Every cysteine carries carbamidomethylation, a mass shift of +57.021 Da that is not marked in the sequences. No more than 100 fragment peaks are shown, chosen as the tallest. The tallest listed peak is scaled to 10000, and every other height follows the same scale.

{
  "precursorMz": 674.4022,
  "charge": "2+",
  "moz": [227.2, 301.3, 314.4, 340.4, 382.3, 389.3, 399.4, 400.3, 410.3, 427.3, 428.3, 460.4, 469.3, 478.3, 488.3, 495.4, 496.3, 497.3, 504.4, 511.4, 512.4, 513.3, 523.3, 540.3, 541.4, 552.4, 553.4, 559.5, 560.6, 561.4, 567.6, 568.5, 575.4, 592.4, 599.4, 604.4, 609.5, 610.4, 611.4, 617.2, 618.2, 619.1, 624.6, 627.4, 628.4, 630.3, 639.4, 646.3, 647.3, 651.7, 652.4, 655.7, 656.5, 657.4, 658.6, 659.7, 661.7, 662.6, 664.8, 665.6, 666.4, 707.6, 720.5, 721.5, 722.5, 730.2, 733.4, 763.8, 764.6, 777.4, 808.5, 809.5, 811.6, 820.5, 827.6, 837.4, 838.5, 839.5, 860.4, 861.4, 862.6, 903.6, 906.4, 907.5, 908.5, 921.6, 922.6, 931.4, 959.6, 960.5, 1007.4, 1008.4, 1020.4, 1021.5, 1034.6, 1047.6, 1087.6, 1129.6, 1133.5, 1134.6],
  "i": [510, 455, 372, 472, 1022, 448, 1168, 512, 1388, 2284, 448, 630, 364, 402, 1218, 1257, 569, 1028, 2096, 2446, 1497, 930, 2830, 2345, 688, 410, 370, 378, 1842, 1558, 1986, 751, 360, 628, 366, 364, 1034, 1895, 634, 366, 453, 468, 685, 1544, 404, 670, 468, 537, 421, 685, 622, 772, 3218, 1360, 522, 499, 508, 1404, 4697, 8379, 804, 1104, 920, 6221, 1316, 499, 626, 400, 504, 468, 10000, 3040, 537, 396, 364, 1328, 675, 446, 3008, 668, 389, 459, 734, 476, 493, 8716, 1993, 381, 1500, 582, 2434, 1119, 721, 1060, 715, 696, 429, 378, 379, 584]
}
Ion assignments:
301.3 → y3
511.4 → y5
624.6 → y6
721.5 → y7
808.5 → y8
921.6 → y9
1034.6 → y10
427.3 → b5
540.3 → b6
627.4 → b7
837.4 → b9
1047.6 → b11
227.2 → y2-NH3
903.6 → y9-H2O
410.3 → b5-NH3
523.3 → b6-NH3
609.5 → b7-H2O
820.5 → b9-NH3
1087.6 → b12-NH3
399.4 → a5
599.4 → a7
610.4 → b7-NH3 or y12 2+
665.6 → parent-H2O 2+
428.3 → b5 M+1
541.4 → b6 M+1
628.4 → b7 M+1
722.5 → y7 M+1
809.5 → y8 M+1
838.5 → b9 M+1
922.6 → y9 M+1
ID: AGANILSPIPIGPK
Estimated confidence: secure
Close rivals: nothing close
Mods: none; Molecular formula: C62H106N16O17; Monoisotopic mass: 1346.7922 Da; Error: -1.7 ppm; Share of listed intensity explained: 51%; Cleavages seen: 7 of 13; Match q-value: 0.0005; Observed mass: 1346.790 Da; Stretches of unproven order: A1-N4, P10-I11, G12-K14

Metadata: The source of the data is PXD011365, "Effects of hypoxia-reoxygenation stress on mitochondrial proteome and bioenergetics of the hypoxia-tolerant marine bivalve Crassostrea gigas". Material from Magallana gigas was analysed. Recorded for this sample: material: gill mitochondria; extract: phosphoprotein-enriched mitochondrial proteins. Proteins were proteolysed with trypsin. Fragments were measured at unit resolution, so match them within 0.5 m/z.